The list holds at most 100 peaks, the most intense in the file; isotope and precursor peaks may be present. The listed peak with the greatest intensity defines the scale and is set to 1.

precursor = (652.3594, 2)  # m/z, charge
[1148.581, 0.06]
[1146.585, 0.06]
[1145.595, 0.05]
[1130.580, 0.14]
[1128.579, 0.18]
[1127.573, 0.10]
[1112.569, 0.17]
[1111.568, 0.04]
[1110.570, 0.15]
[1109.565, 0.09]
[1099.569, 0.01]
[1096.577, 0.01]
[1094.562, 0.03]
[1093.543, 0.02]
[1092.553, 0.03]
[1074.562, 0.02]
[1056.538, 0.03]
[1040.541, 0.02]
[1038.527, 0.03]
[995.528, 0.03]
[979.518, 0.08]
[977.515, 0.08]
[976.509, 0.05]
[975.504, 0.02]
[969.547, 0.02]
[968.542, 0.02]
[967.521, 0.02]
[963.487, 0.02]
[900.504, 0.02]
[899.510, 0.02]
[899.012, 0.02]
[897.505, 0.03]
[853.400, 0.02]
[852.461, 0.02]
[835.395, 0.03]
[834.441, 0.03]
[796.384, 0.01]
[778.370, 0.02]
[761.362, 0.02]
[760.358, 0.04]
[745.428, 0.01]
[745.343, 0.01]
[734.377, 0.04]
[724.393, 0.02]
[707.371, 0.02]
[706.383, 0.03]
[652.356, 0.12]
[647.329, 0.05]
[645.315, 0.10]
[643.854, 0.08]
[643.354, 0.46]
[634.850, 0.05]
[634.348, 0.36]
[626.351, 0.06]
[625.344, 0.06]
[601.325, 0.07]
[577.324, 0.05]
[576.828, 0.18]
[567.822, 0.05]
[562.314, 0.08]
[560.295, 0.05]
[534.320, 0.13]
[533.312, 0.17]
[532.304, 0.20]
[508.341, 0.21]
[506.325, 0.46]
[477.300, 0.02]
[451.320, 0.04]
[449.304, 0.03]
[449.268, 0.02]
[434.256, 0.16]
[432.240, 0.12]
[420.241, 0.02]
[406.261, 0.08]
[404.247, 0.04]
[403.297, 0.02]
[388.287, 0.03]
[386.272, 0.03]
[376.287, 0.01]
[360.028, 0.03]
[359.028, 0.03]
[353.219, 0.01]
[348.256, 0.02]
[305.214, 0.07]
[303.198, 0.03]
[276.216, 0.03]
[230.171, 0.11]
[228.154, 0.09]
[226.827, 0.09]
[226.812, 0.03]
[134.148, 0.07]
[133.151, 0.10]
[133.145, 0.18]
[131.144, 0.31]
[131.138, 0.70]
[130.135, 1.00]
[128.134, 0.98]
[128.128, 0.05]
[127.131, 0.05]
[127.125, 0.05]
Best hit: [+304.2071]-EAGSM[+15.9949]GK[+304.2071]
Confidence in the match: fairly confident
Mods: a TMTpro tag on the N-terminus, oxidation on M5 and a TMTpro tag on K7 | Precursor mass error: -4.3 ppm | Explained intensity: 51% | Source protein: Uncharacterized protein (Bd2929, Q6MJ54) | Location: 3-9 | Neutral mass: 1302.704 Da
What each peak is: {"127.125": "tag reporter", "127.131": "tag reporter", "128.128": "tag reporter", "128.134": "tag reporter", "130.135": "tag reporter", "131.138": "tag reporter", "131.144": "tag reporter", "133.145": "tag reporter", "133.151": "tag reporter", "134.148": "tag reporter", "305.214": "whole tag", "406.261": "a1", "434.256": "b1", "451.320": "y1", "477.300": "a2", "508.341": "y2", "562.314": "b3", "643.354": "precursor-H2O²⁺", "643.854": "precursor-H2O²⁺ 13C", "652.356": "precursor²⁺", "724.393": "y4-H2O", "778.370": "b5-H2O", "796.384": "b5", "835.395": "b6-H2O", "852.461": "y6-H2O", "853.400": "b6"}

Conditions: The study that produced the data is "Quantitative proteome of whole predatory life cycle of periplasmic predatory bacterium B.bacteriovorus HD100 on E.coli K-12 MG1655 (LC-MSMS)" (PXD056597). Sample origin: Bdellovibrio bacteriovorus HD100. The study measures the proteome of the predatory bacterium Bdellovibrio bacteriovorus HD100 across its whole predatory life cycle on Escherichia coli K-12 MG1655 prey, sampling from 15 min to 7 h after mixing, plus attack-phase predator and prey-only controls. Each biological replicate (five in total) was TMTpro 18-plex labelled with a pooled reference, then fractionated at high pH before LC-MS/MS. Sample details: strain: HD100 and K-12 MG1655; material: cell pellet; genotype: wild type; medium: Ca/HEPES buffer. Digestion was done with trypsin. The measurements were made on Orbitrap Fusion Lumos.